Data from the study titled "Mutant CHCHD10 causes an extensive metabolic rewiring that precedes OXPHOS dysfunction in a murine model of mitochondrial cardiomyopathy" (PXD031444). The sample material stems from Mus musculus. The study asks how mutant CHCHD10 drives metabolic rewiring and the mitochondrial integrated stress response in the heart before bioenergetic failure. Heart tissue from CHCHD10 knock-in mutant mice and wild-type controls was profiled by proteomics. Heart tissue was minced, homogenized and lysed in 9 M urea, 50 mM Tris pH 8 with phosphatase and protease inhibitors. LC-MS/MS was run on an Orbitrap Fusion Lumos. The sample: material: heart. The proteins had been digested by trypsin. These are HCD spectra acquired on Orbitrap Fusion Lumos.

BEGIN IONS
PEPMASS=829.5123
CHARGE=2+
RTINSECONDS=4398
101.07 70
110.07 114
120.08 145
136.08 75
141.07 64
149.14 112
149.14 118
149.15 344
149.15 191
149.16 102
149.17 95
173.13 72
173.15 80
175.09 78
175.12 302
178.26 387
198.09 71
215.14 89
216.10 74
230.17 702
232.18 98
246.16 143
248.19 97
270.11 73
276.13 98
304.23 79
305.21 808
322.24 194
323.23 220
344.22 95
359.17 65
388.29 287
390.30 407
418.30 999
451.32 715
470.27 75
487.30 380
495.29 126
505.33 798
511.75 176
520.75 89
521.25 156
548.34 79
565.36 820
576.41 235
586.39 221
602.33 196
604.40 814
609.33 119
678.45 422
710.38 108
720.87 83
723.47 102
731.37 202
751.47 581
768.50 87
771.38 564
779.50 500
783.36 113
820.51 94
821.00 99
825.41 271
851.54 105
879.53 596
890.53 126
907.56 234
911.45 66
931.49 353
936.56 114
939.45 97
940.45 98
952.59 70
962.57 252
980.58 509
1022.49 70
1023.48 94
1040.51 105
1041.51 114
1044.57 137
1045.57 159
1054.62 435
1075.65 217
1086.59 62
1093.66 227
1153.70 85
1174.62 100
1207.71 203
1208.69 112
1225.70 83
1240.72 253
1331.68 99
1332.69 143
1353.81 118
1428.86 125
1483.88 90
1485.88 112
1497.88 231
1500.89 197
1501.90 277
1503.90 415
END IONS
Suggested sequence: [TMTpro]-LSVFQTINK[TMTpro], 0.99
Modified residues: a TMTpro tag on the N-terminus and a TMTpro tag on K9 | Formula: C64[13C]14H130N14[15N]4O20 | Monoisotopic mass: 1657.0060 Da | Mass error: +2.4 ppm | Explained intensity: 52% | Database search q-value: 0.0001 | Source protein: Monocarboxylate transporter 1 (Slc16a1, P53986) | Position in protein: 236-244 | Organism: Mus musculus | Stretches of unproven order: none
Matched peaks: 418.30 b1, 565.36 y2, 604.40 b3, 305.21 cleaved tag, 505.33 b2, 451.32 y1, 879.53 b5, 751.47 b4, 980.58 b6, 779.50 y4, 1054.62 y6, 678.45 y3, 390.30 a1, 1240.72 y8, 962.57 b6-H2O, 576.41 a3, 907.56 y5, 1093.66 b7, 586.39 b3-H2O, 1075.65 b7-H2O, 1207.71 b8, 120.08 Imm-F, 890.53 y5-NH3, 851.54 a5, 723.47 a4, 821.00 parent-NH3 2+, 276.13 internal-FQ, 820.51 parent-H2O 2+, 215.14 internal-TI, 1153.70 y7, 548.34 y2-NH3, 101.07 Imm-Q, 952.59 a6